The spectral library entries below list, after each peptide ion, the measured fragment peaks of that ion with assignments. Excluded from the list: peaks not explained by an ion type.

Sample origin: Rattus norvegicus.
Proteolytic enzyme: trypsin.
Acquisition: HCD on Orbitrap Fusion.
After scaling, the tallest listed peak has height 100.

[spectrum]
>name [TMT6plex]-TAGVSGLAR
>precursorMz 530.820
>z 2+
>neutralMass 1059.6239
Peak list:
158.092 : 22 (y1-NH3); 175.119 : 71 (y1); 229.130 : 21 (y2-NH3); 230.170 : 68 (cleaved tag); 246.156 : 8 (y2); 258.145 : 6 (int SGL); 303.223 : 15 (a1); 329.182 : 7 (int SGLA); 331.218 : 20 (b1); 342.214 : 5 (y3-NH3)
374.261 : 6 (a2); 399.235 : 5 (y4-NH3); 402.255 : 14 (b2); 416.262 : 6 (y4); 459.277 : 41 (b3); 486.267 : 7 (y5-NH3); 503.294 : 10 (y5); 521.815 : 17 (precursor-H2O^2+); 558.346 : 29 (b4); 602.363 : 4 (y6)
627.368 : 5 (b5-H2O); 645.377 : 24 (b5); 659.384 : 20 (y7); 674.403 : 5 (a6); 684.388 : 16 (b6-H2O); 702.399 : 100 (b6); 730.421 : 34 (y8); 787.488 : 23 (a7); 815.483 : 31 (b7); 886.520 : 7 (b8)
Reliability: 0.99

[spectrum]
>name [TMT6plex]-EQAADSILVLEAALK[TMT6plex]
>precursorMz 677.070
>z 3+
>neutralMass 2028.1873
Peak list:
173.128 : 3 (int SI-CO); 185.165 : 13 (int LV-CO); 201.124 : 2 (int SI); 213.160 : 7 (int LV); 215.139 : 6 (int LE-CO); 230.170 : 38 (cleaved tag); 243.134 : 14 (int LE); 314.171 : 6 (int LEA); 342.202 : 3 (int VLE); 359.213 : 6 (b1)
359.250 : 3 (y1-NH3); 376.277 : 100 (y1); 459.277 : 3 (a2); 487.272 : 12 (b2); 489.361 : 62 (y2); 491.302 : 3 (y12^3+); 530.315 : 4 (a3); 558.310 : 27 (b3); 560.398 : 46 (y3); 629.346 : 16 (b4)
631.435 : 50 (y4); 742.466 : 5 (y5-H2O); 744.374 : 34 (b5); 760.477 : 32 (y5); 803.407 : 3 (a6); 813.395 : 54 (b6-H2O); 831.406 : 91 (b6); 873.562 : 15 (y6); 916.494 : 11 (a7); 926.479 : 17 (b7-H2O)
944.490 : 77 (b7); 972.630 : 6 (y7); 1057.573 : 50 (b8); 1156.643 : 13 (b9)
Reliability: 0.99

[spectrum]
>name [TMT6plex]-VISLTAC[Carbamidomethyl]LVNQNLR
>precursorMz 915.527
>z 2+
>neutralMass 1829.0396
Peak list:
133.043 : 3 (C(cam) immonium); 158.092 : 3 (y1-NH3); 175.119 : 15 (y1); 230.170 : 100 (cleaved tag); 288.203 : 4 (y2); 301.243 : 29 (a1); 329.238 : 37 (b1); 345.159 : 3 (int AC[Carbamidomethyl]L); 385.221 : 3 (y3-NH3); 442.322 : 10 (b2)
529.355 : 16 (b3); 530.305 : 3 (y4); 627.321 : 4 (y5-NH3); 642.433 : 4 (b4); 743.486 : 3 (b5); 814.524 : 4 (b6); 974.554 : 3 (b7)
Reliability: 0.99